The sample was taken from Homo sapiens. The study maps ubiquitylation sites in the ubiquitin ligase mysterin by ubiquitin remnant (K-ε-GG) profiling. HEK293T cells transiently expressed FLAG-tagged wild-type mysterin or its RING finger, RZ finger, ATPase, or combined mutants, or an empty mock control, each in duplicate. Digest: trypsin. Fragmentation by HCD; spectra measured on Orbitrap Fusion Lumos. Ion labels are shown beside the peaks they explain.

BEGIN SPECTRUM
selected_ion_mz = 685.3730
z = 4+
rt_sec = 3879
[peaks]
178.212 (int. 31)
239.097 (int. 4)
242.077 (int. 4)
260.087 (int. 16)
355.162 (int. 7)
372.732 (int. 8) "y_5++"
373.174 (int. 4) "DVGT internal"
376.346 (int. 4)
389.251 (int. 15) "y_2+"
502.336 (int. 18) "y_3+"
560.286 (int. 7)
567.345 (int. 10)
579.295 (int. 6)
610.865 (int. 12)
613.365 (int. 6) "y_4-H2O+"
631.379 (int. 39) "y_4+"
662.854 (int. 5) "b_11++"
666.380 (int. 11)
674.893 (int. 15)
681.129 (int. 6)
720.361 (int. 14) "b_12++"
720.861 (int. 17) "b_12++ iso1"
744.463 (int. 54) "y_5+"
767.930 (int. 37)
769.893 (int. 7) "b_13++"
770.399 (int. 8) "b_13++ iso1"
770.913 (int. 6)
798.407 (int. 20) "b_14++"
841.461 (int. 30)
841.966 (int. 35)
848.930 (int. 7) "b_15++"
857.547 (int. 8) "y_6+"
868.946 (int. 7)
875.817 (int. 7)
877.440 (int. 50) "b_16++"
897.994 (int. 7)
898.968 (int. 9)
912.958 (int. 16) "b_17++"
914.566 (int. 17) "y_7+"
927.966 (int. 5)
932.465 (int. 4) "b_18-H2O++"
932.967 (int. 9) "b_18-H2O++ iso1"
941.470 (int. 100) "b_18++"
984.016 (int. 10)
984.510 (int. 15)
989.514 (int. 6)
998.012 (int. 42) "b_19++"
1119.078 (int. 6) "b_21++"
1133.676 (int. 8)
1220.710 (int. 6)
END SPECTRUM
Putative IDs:
- IVSRPEELREDDVGTGAGLLEIK[+114.0429]K [very likely, 90%]
- IVSRPEELREDDVGTGAGLLEIKK[+114.0429] [long shot, 10%]
Modified residues: a diglycine remnant of ubiquitin on K23
Elemental formula: C117H200N34O41
Calculated monoisotopic mass: 2737.4610 Da
Error: +0.7 ppm
Matched intensity: 60%
Backbone bonds with an ion: 12 of 23
Source protein: T-complex protein 1 subunit gamma (CCT3, P49368)
Protein positions: 331-354
Observed mass: 2737.463 Da